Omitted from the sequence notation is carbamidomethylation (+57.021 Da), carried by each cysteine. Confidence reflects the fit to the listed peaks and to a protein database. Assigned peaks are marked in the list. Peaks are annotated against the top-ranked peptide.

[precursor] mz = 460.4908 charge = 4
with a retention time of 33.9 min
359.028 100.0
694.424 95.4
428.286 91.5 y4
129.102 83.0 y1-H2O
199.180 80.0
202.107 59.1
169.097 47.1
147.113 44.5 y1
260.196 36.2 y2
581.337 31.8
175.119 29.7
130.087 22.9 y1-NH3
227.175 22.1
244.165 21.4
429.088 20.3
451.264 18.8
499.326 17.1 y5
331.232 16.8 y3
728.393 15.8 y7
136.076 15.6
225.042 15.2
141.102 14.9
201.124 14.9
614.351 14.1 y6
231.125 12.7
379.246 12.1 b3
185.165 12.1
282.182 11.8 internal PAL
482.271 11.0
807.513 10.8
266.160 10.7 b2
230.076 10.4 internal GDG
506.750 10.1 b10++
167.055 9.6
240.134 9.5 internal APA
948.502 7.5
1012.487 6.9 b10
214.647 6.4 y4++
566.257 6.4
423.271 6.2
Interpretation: KHIVGM(ox)TGDGVNDAPALK (99%)
Modifications: oxidation on M6; Molecular formula: C78H131N23O26S; Matched intensity: 39%; Cleavages seen: 10 of 17; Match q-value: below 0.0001; Observed mass: 1837.934 Da
Looks chimeric with: IILVTHPK, 2+, precursor 460.80. Ions: b2 at 227.18; y2 at 244.17; y4 at 482.27; y5 at 581.34; y6 at 694.42; y7 at 807.51

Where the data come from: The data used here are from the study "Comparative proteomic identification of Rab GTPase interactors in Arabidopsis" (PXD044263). The sample under study is from Arabidopsis thaliana. The sample: strain: Col-0; material: roots; treatment: naphthyl acetic acid; dose: 5 µM; time: 3 days after treatment (17 days growth); medium: 0.3x Murashige and Skoog, 1% sucrose, liquid; extract: anti-GFP co-immunoprecipitation of crosslinked microsomes. Protein digestion was performed with trypsin. Tandem mass spectra were obtained on Q Exactive.